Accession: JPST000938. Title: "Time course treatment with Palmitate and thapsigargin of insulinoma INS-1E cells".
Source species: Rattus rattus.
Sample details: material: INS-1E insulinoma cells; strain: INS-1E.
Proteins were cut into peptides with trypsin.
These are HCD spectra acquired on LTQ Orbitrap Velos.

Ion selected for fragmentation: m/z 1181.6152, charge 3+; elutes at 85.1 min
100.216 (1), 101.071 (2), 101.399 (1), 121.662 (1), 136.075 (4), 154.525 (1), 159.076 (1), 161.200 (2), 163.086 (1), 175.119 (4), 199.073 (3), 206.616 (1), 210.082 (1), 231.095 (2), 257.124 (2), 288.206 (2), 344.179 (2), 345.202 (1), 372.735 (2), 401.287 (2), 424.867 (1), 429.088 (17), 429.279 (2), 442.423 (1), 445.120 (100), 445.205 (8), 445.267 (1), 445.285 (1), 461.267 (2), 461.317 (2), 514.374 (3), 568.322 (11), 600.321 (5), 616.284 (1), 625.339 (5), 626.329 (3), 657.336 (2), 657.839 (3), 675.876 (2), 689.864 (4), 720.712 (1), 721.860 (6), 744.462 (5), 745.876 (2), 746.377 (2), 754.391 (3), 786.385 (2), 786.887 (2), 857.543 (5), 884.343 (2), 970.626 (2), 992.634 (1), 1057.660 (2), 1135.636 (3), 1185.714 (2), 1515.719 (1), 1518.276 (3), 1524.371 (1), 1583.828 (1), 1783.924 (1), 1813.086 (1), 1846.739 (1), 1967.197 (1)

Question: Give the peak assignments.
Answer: 175.12: y1, 288.21: y2, 401.29: y3, 514.37: y4, 744.46: y6, 372.74: y6^2, 857.54: y7, 429.28: y7^2, 970.63: y8, 1057.66: y9, 1185.71: y10, 461.32: b1, 600.32: b7^2, 657.34: b8^2, 721.86: b9^2, 786.39: b10^2, 345.20: b3-18^2, 1135.64: b7-64, 257.12: internal AQG, 344.18: internal LTE, 101.07: imm. Q, 136.08: imm. Y, 657.84: b8^2 13C, 786.89: b10^2 13C

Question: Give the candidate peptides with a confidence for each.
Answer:
#1 (itraq8)-RM(ox)VTLYDNEEVGSESAQGAQSLLTELILR | 99%

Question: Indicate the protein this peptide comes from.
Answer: Aspartyl aminopeptidase (Dnpep, A6JW17, Rattus norvegicus), residues 298 to 326.

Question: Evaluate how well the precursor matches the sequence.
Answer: The theoretical value, m/z 1181.6153, yields a relative error of -0.1 ppm.

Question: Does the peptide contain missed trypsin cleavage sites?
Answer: The count is 1, after R1.

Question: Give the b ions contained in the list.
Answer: b1, b7, b8, b9 and b10.